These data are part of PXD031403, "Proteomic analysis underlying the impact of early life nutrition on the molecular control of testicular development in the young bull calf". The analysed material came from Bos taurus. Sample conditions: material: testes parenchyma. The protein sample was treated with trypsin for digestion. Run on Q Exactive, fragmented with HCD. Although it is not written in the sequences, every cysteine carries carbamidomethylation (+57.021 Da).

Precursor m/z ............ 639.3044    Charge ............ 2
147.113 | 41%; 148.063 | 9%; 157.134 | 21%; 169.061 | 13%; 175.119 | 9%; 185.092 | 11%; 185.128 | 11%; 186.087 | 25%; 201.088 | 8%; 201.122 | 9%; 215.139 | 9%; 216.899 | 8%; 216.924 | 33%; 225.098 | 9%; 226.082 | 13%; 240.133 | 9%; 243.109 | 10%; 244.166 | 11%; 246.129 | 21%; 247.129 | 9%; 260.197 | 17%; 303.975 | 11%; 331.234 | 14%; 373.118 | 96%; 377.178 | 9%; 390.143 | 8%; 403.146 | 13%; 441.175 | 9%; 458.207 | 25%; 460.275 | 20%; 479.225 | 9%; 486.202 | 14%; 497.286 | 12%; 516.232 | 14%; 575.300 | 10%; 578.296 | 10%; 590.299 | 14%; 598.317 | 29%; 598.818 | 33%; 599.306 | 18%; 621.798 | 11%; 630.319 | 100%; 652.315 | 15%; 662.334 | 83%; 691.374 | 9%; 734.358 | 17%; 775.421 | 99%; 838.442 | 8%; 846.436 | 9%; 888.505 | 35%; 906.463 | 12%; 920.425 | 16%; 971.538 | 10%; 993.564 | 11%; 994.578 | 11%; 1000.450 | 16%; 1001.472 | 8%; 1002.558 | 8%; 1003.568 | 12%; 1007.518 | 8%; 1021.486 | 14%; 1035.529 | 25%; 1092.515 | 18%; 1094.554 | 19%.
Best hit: GQATWSLEEEK - probable
PTMs: none | Monoisotopic mass: 1276.5935 Da | Intensity explained: 13% | Bond coverage: 5 of 10 | Protein's organism: Bos taurus | Measured neutral mass: 1276.594 Da | Stretches of unproven order: G1-Q2, S6-E10
Peak annotations: y1 (147.113) | y6 (734.358) | y7 (920.425) | y8 (1021.486) | y9 (1092.515) | b2 (186.087) | y4-H2O (516.232) | b2-NH3 (169.061)
Likely co-fragmented peptide: QNM(+15.99)ILSDEAIK (2+, m/z 639.32): b2 (243.109) | y2 (260.197) | y3 (331.234) | b3 (390.143) | y4 (460.275) | y5 (575.300) | y6 (662.334) | y7 (775.421) | y8 (888.505)